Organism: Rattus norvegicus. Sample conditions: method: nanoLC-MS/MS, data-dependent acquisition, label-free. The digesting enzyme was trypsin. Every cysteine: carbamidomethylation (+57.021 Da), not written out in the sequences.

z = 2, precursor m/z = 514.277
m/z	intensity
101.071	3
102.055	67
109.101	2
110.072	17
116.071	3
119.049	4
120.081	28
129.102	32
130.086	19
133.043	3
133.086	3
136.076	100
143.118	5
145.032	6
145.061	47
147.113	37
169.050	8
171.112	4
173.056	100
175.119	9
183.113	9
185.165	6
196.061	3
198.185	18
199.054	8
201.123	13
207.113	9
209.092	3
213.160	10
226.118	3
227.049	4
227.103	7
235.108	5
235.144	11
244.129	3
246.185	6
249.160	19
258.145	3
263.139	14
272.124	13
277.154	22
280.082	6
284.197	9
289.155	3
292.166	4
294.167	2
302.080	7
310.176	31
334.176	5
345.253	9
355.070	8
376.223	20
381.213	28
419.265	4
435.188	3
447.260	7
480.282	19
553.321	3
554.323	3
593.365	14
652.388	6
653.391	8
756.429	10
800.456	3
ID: (carb)-EVYLVAYK
Conf.: fairly confident, 90%
Modifications: carbamylation on the N-terminus
Elemental formula: C49H74N10O14
Monoisotopic mass: 1026.5386 Da
Share of listed intensity explained: 75%
Backbone bonds with an ion: 7 of 7
Source protein: RCG31930 (Mup4, A0A8I6A4R9)
Organism: Rattus norvegicus
Fragment annotation:
E immonium 102.055
y1-H2O 129.102
y1-NH3 130.086
Y immonium 136.076
internal-VA-CO 143.118
a1 145.061
y1 147.113
internal-VA 171.112
b1 173.056
internal-LV-CO 185.165
internal-AY-CO 207.113
internal-LV 213.160
internal-AY 235.108
internal-VY-CO 235.144
a2 244.129
internal-YL-CO 249.160
internal-VY 263.139
b2 272.124
internal-YL 277.154
internal-LVA 284.197
y2-H2O 292.166
y2 310.176
internal-VAY 334.176
internal-VYL 376.223
y3 381.213
b3 435.188
internal-YLVA 447.260
y4 480.282
y5 593.365
y6 756.429